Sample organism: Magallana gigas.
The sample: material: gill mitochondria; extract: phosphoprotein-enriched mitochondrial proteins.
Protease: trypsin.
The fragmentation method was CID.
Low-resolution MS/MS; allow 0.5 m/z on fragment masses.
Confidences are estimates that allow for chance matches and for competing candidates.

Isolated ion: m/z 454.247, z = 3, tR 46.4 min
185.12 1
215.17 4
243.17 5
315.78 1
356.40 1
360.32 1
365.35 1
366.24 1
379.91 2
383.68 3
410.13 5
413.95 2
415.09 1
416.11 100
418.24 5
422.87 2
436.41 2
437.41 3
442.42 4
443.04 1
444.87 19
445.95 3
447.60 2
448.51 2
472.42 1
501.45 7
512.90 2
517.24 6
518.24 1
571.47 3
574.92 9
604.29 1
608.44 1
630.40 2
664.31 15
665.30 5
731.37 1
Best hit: DPFKDKLVNER
Posterior probability: 0.99
Formula: C60H97N17O19; Monoisotopic mass: 1359.7147 Da; Backbone bonds with an ion: 6 of 10; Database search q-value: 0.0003; Neutral mass: 1359.719 Da
Ions assigned:
418.24,y3
517.24,y4
437.41,y7^2+
501.45,y8^2+
574.92,y9^2+
383.68,y9^3+
416.11,y10^3+
422.87,b7^2+
448.51,precursor-H2O^3+
518.24,y4 iso1